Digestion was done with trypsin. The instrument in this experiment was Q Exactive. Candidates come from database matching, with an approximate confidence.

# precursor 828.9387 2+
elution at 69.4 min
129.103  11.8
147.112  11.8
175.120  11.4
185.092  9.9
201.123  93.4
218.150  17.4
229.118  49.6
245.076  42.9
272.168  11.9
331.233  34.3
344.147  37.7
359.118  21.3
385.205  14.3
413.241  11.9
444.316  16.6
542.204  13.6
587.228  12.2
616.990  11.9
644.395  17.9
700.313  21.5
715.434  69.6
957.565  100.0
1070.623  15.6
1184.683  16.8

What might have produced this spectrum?
DLDENLEIAAELLAK - very high, 99%

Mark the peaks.
129.103 [y(1)-H2O]; 147.112 [y(1)]; 201.123 [a(2)]; 218.150 [y(2)]; 229.118 [b(2)]; 245.076 [int DE]; 331.233 [y(3)]; 344.147 [b(3)]; 359.118 [int DEN]; 385.205 [int EIAA]; 444.316 [y(4)]; 587.228 [b(5)]; 644.395 [y(6)]; 700.313 [b(6)]; 715.434 [y(7)]; 957.565 [y(9)]; 1184.683 [y(11)]

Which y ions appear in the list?
y1, y2, y3, y4, y6, y7, y9 and y11.

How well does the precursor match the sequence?
The calculated m/z comes out at 828.9382, for an error of +0.6 ppm.

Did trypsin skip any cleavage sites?
No site was missed.

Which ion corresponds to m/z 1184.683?
m/z 1184.683 is labelled y(11), which refers to the last 11 residues (NLEIAAELLAK), charge 1+.